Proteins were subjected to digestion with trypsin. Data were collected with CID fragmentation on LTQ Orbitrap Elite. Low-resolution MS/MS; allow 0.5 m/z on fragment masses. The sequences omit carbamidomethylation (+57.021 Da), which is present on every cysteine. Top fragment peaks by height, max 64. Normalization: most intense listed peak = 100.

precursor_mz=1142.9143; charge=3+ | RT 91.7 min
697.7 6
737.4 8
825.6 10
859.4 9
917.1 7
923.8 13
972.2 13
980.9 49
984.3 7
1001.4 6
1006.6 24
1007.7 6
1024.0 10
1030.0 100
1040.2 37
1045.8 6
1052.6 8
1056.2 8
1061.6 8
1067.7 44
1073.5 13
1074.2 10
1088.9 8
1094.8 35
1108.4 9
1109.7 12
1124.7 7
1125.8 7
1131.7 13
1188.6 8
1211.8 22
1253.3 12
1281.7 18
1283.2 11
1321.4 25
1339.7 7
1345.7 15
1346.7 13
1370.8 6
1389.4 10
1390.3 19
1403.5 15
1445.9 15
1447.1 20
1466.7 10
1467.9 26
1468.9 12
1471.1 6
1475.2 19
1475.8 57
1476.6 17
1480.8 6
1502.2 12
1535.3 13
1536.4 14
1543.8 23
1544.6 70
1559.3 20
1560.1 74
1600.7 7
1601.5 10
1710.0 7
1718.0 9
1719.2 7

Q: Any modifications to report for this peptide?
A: No.

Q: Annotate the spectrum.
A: 1006.6 (y8), 1281.7 (y10 +FK), 1718.0 (y13 +HLW), 859.4 (y13++), 1188.6 (y19++), 1345.7 (y22++ +SVE), 1403.5 (y23++ +D), 1447.1 (y24++ +S), 1475.2 (y25++ +G), 1543.8 (y26++ +H), 1600.7 (y27++ +I), 1067.7 (y27+++), 737.4 (b7), 1052.6 (b10 +SVE), 1339.7 (b13 +SAE), 1710.0 (b16 +KEI), 1073.5 (b19++ +HLW), 1502.2 (b26++), 1559.3 (b27++ +D), 1040.2 (b27+++), 980.9 (y15++ or b18++), 1467.9 (y11 or b14), 1007.7 (y8 isotope), 1719.2 (y13 isotope)

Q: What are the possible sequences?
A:
- NIIHGSDSVESAEKEIHLWFKPEELIDYK	0.99

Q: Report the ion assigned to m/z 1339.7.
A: m/z 1339.7 is due to b13, that is, the first 13 residues (NIIHGSDSVESAE), charge 1+.

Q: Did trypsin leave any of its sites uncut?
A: 1 missed, following K14.

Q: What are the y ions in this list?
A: y8, y10, y13, y19, y22, y23, y24, y25, y26 and y27.